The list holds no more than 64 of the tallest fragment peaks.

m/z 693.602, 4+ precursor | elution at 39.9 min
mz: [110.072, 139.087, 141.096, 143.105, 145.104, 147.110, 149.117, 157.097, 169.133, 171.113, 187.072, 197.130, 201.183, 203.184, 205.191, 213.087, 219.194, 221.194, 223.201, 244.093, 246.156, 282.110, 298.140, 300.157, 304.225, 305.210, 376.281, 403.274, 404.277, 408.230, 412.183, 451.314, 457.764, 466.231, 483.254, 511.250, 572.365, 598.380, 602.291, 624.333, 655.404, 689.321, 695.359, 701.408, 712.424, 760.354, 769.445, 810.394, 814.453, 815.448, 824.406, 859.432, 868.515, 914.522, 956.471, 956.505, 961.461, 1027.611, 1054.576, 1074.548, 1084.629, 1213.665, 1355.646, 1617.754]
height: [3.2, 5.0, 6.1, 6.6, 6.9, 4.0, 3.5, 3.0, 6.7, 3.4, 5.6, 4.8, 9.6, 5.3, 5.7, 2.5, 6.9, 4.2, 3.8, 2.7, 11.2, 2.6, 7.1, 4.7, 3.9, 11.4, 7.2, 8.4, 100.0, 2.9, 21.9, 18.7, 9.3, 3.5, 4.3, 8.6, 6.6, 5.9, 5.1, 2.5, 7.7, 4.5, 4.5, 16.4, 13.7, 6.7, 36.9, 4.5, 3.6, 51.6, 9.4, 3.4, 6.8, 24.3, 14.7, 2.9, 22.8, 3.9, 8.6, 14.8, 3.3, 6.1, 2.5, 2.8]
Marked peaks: 246.156 -> y2 | 602.291 -> y6 | 689.321 -> y7 | 760.354 -> y8 | 859.432 -> y9 | 956.471 -> y10 | 695.359 -> b3 | 824.406 -> b4 | 961.461 -> b5 | 1074.548 -> b6 | 1617.754 -> b11 | 1355.646 -> b9-H2O | 110.072 -> imm H | 305.210 -> cleaved tag
Plausible peptides: {"[iTRAQ8plex]-FNEEHIPDSPFVVPVASPSGDAR": "99%"}
Chemical formula: C117[13C]7H187N32[15N]O39
Theoretical neutral mass: 2770.3869 Da
Matched intensity: 19%
Bond coverage: 11 of 22
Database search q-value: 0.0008
Protein: Calponin-homology (CH) domain-containing protein (FLNA, A0ABI7VSR4)
Position in protein: 2311-2333
Observed mass: 2770.379 Da
Residues whose order the peaks leave open: F1-E3, P7-F11, P18-D21, A22-R23

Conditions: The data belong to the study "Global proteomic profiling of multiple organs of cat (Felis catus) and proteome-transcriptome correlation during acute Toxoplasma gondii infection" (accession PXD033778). Source species: Felis catus. Conditions of this sample: time: 7 days post-infection. Protease used: trypsin. The peptides were measured on TripleTOF 5600.